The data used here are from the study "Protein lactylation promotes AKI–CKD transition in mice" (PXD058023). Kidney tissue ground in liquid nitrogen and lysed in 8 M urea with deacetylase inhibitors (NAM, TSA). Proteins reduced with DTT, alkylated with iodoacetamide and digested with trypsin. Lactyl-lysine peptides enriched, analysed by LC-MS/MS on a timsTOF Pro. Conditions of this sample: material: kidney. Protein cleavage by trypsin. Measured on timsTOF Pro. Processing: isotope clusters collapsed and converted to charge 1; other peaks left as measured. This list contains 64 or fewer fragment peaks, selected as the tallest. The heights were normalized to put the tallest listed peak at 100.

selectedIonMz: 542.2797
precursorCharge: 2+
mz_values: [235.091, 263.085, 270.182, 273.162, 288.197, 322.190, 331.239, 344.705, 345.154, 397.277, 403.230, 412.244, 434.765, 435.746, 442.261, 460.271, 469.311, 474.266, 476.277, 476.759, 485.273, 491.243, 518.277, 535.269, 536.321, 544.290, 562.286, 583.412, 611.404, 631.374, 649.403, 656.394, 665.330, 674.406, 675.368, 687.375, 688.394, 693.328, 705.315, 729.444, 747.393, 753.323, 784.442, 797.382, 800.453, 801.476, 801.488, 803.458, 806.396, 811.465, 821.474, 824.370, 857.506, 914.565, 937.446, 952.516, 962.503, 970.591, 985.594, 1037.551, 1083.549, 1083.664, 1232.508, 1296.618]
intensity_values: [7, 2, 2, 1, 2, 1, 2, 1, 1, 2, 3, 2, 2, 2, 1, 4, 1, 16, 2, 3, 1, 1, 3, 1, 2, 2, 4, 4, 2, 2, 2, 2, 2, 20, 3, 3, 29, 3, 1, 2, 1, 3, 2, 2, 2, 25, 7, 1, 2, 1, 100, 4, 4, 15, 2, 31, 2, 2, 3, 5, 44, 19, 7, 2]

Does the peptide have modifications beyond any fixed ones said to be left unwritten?
Yes: hydroxyisobutyrylation on K4.

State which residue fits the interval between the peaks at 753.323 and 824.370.
Gap of 71.047 observed, consistent with residue mass 71.037 for alanine (A).

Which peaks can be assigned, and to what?
a2 (235.091); b2 (263.085); y3 (331.239); y4-H2O (442.261); y4 (460.271); y7++ (476.759); int FK[+86.0368]EA (562.286); y5-H2O (656.394); y5 (674.406); b5 (753.323); y6-H2O (803.458); y6 (821.474); b6 (824.370); b7 (937.446); y7 (952.516); prec (1083.549)

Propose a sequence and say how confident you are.
MMFK[+86.0368]EALK
How sure: 0.90
Close rivals: -

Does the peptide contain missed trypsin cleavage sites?
There are none.

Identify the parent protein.
Leucine--tRNA ligase, cytoplasmic (Lars1, Q8BMJ2), residues 817 to 824.